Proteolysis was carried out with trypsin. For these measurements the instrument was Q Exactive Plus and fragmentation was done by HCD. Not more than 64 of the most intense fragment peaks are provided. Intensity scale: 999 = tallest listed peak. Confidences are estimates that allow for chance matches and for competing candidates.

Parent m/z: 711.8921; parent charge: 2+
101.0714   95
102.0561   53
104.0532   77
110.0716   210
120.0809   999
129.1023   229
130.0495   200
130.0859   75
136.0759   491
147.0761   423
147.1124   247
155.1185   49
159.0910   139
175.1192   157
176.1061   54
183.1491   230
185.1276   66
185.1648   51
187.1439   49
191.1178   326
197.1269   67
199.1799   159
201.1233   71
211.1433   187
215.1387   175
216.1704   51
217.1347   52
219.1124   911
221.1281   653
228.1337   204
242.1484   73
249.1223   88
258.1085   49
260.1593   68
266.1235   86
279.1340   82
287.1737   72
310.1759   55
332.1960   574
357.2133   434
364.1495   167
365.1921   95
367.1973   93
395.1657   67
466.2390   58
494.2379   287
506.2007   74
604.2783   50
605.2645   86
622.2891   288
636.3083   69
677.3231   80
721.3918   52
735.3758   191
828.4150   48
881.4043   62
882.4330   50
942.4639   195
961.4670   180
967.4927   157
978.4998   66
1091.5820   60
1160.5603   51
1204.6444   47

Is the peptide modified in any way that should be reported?
Negative.

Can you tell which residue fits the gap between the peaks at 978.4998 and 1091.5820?
It works out to 113.0822, which fits leucine or isoleucine (L/I) (residue mass 113.0841).

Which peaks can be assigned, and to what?
101.0714 is immonium Q; 102.0561 is immonium E; 110.0716 is immonium H; 120.0809 is immonium F; 130.0495 is y1-17; 147.0761 is y1; 183.1491 is internal-PL-28; 185.1276 is internal-AL; 191.1178 is a2; 197.1269 is internal-VP; 211.1433 is internal-PL; 219.1124 is b2; 242.1484 is y2-18; 258.1085 is internal-QE; 260.1593 is y2; 266.1235 is internal-GAH; 332.1960 is b3; 357.2133 is y3; 365.1921 is internal-GAHV; 395.1657 is internal-EGAH; 721.3918 is y7; 961.4670 is y9-17; 967.4927 is b9; 978.4998 is y9; 1091.5820 is y10

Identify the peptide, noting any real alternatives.
#1 FALLQEGAHVPLQ 99%

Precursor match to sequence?
Calculated m/z 711.8906 implies an error of +2.1 ppm.

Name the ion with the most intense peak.
The ion immonium F gives the peak at m/z 120.0809; it corresponds to the immonium ion of phenylalanine.